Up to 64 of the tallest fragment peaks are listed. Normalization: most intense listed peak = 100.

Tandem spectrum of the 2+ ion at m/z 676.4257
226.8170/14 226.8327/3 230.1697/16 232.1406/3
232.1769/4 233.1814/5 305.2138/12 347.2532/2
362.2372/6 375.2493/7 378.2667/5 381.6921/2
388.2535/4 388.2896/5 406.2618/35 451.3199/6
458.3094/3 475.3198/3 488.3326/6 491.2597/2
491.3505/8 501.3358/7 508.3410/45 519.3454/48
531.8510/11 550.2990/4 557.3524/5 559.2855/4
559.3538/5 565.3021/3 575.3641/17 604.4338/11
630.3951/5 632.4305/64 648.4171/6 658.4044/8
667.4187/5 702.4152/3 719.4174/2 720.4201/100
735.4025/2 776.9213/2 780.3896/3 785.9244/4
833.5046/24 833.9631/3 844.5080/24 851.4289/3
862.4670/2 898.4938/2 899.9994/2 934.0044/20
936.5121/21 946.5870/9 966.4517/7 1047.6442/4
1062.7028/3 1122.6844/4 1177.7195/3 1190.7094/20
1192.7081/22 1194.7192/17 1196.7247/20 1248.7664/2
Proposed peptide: (+304.21)-TILPDGK(+304.21), very high
Mods: a TMTpro tag on the N-terminus and a TMTpro tag on K7 | Molecular formula: C49[13C]14H108N10[15N]4O17 | Theoretical neutral mass: 1350.8368 Da | Matched intensity: 56% | Backbone bonds with an ion: 5 of 6 | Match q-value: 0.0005 | Taxon: Bdellovibrio bacteriovorus | Measured neutral mass: 1350.837 Da | Order not fixed by the main ion series: P4-D5
Marked peaks: tag ion = 305.2138 | a1+ = 378.2667 | b1+ = 406.2618 | y1+ = 451.3199 | a2+ = 491.3505 | b2-H2O+ = 501.3358 | y2+ = 508.3410 | b2+ = 519.3454 | a3+ = 604.4338 | b3+ = 632.4305 | parent-H2O++ = 667.4187 | y4-H2O+ = 702.4152 | y4+ = 720.4201 | y5+ = 833.5046 | b5+ = 844.5080 | y6+ = 946.5870

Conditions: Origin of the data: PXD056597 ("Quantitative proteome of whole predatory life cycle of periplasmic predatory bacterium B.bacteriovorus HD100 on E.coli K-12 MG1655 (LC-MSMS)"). The sample comes from Bdellovibrio bacteriovorus HD100. The sample: strain: HD100 and K-12 MG1655; material: cell pellet; genotype: wild type; medium: Ca/HEPES buffer. Digestion: trypsin. The instrument was Orbitrap Fusion Lumos.